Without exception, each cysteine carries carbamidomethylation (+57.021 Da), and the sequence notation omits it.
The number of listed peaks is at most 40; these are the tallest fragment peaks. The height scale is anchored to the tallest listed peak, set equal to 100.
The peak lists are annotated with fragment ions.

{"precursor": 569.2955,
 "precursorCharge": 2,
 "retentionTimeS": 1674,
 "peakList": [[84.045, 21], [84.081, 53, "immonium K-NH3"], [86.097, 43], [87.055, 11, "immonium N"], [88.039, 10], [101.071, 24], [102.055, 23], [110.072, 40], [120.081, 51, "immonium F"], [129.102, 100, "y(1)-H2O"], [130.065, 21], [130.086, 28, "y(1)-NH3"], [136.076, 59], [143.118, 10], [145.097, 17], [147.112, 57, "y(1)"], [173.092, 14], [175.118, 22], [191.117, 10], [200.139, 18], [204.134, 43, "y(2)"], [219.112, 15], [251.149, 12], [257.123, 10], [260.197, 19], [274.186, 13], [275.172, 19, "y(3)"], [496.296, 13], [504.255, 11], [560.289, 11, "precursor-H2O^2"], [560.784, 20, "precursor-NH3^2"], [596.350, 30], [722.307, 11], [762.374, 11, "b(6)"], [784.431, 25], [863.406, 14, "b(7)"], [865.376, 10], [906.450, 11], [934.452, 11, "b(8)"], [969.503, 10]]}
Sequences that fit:
1. RFNTGWTAGK (90%)
Modified residues: none
Formula: C51H76N16O14
Monoisotopic mass: 1136.5727 Da
Mass error: +3.3 ppm
Intensity explained: 45%
Bonds covered: 4 of 9
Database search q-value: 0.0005
Order taken from the database: R1-W6

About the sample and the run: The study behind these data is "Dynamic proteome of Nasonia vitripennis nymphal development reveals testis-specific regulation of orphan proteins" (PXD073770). The analysed material came from Nasonia vitripennis. The protease used was trypsin. Spectra were acquired on Q Exactive HF.